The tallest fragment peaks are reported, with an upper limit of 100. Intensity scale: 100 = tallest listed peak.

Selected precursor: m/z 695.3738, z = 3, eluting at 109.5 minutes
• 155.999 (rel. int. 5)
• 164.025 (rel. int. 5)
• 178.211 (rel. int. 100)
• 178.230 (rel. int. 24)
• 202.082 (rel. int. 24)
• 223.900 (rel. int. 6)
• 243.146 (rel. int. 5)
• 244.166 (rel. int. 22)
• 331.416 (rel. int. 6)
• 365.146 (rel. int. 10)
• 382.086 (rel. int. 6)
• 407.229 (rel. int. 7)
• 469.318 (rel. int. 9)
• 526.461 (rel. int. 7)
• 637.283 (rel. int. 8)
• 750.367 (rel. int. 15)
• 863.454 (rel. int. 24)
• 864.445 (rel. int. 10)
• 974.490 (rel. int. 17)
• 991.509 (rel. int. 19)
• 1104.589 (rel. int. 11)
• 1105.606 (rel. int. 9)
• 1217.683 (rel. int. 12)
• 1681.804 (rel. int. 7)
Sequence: SNYFLK[+114.0429]IIQLLDDYPK, secure
PTMs: a diglycine remnant of ubiquitin on K6
Elemental formula: C98H150N22O28
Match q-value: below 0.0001
Neutral mass: 2083.100 Da
Residues whose order the peaks leave open: S1-N2, F4-K6, P15-K16
Ion assignments: 202.082 b_2 | 244.166 y_2 | 365.146 b_3 | 407.229 y_3 | 637.283 y_5 | 750.367 y_6 | 863.454 y_7 | 974.490 y_8-NH3 | 991.509 y_8 | 1104.589 y_9 | 1217.683 y_10

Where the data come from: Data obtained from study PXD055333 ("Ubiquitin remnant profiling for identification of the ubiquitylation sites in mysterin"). The origin of the sample is Homo sapiens. Experimental condition: strain: HEK293T; material: cells; genotype: mysterin RING finger mutant (H4014N) overexpression; extract: K-ε-GG ubiquitin remnant peptide enrichment. Protease: trypsin. MS instrument: Orbitrap Fusion Lumos | fragmentation: HCD.